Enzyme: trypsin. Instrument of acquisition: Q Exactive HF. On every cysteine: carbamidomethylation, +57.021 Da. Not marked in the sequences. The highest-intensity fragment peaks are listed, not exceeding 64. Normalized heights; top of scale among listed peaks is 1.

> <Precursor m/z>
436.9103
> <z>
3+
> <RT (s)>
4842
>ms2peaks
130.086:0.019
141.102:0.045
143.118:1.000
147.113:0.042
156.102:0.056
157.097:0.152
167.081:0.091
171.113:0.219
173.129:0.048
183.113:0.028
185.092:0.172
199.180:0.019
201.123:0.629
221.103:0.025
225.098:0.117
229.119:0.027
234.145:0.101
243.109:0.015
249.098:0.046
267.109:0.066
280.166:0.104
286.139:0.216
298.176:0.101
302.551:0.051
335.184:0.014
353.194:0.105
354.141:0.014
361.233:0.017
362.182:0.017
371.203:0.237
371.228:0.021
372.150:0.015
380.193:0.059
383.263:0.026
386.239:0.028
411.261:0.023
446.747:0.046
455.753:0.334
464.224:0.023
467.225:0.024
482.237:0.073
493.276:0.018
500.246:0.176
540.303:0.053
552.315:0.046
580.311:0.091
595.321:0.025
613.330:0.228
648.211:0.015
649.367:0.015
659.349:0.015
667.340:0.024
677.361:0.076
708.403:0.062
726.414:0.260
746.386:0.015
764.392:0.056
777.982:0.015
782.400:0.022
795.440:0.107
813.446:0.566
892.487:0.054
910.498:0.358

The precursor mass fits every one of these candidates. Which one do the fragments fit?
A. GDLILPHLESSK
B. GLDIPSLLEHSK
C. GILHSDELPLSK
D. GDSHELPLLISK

Answer: B (GLDIPSLLEHSK).

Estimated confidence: 99%
What each peak is:
y1-NH3+	130.086
a2+	143.118
y1+	147.113
int. PS-CO	157.097
int. PS-H2O	167.081
b2+	171.113
int. SL-CO	173.129
int. SL-H2O	183.113
int. PS	185.092
int. SL	201.123
int. HS	225.098
int. LD	229.119
y2+	234.145
int. EH-H2O	249.098
int. EH	267.109
int. IPS-H2O	280.166
b3+	286.139
int. IPS	298.176
y3-H2O+	353.194
int. EHS	354.141
int. LEH-H2O	362.182
y3+	371.203
int. LEH	380.193
int. IPSL	411.261
y8-H2O++	446.747
y8++	455.753
int. LEHS	467.225
y4-H2O+	482.237
int. LLEH	493.276
y4+	500.246
int. PSLLE	540.303
y5-H2O+	595.321
y5+	613.330
int. PSLLEH	677.361
y6-H2O+	708.403
y6+	726.414
y7-H2O+	795.440
y7+	813.446
y8-H2O+	892.487
y8+	910.498